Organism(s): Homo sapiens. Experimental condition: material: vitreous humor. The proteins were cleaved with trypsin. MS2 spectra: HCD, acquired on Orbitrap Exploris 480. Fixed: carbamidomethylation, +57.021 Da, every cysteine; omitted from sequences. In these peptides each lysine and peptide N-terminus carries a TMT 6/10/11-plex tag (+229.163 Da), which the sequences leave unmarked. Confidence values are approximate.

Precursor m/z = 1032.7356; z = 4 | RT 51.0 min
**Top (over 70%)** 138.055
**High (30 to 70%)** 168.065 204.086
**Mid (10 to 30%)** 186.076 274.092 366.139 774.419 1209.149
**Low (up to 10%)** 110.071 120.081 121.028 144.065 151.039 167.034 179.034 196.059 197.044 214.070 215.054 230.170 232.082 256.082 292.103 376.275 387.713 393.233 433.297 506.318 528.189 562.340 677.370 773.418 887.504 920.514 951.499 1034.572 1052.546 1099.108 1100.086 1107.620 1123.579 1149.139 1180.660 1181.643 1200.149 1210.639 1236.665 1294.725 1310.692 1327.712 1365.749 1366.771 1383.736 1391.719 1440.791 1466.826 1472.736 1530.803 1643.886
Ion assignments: 120.081 [immonium F], 138.055 [ox HexNAc fragment], 144.065 [ox HexNAc fragment], 168.065 [ox HexNAc-2H2O], 186.076 [ox HexNAc-H2O], 204.086 [ox HexNAc], 230.170 [intact tag], 274.092 [ox NeuAc-H2O], 292.103 [ox NeuAc], 366.139 [ox HexHexNAc], 376.275 [y_1], 387.713 [y_5^2+], 393.233 [b_1], 433.297 [y_2], 506.318 [b_2], 528.189 [ox Hex2HexNAc], 562.340 [y_3], 774.419 [y_5], 887.504 [y_6], 920.514 [b_7], 1034.572 [y_7], 1107.620 [Y0^2+], 1180.660 [b_9], 1181.643 [y_8], 1209.149 [Y1^2+], 1294.725 [y_9], 1310.692 [b_10-NH3], 1327.712 [b_10], 1365.749 [y_10], 1391.719 [Y3^2+], 1440.791 [b_11], 1466.826 [y_11], 1472.736 [Y4^2+]
First choice: YLGN[Glycan:HexNAc4Hex5NeuAc1]ATAIFFLPDEGK (90%)
Modifications: an N-glycan of composition HexNAc4Hex5NeuAc1 on N4
Formula: C172[13C]8H281N25[15N]2O81
Precursor mass error: +5.4 ppm
Matched intensity: 86%
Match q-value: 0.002
From protein: Alpha-1-antitrypsin (SERPINA1, P01009)
Protein positions: 268-283
Precursor neutral mass: 4126.913 Da
Order not fixed by the main ion series: G3-A5, P12-D13